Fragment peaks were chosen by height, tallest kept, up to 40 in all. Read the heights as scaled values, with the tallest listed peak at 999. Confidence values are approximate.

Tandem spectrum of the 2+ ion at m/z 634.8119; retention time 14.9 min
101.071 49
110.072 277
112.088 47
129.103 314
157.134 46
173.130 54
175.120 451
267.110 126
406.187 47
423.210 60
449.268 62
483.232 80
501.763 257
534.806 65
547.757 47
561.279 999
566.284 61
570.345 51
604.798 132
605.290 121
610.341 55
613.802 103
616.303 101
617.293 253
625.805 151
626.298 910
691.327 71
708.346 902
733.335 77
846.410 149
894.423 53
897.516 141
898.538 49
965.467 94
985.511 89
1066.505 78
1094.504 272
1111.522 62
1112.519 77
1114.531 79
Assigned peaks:
imm. H	110.072
imm. R-NH3	112.088
y_1	175.120
b_2	267.110
b_3-NH3	406.187
b_3	423.210
b_8++	483.232
y_8++	501.763
b_9++	547.757
y_4	561.279
y_9++	566.284
parent-H2O++	625.805
parent-NH3++	626.298
b_6-NH3	691.327
b_6	708.346
y_6	733.335
y_7	846.410
b_7	894.423
b_8	965.467
a_9	1066.505
b_9	1094.504
y_9-NH3	1114.531
Peptide call: HERLGDWAER - very high, 99%
Calculated monoisotopic mass: 1267.6058 Da; Precursor mass error: +2.7 ppm; Measured neutral mass: 1267.609 Da

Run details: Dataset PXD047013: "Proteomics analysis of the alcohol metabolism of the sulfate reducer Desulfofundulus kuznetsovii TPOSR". Sample: Desulfofundulus sp. TPOSR. Sample details: strain: TPOSR (DSM 110707); genome: GCF_011393055.1; material: cells; treatment: lactate (20 mM) as electron donor; time: mid-exponential phase. Peptides were generated by digestion with trypsin. Spectra were recorded on Orbitrap Exploris 480 using HCD fragmentation.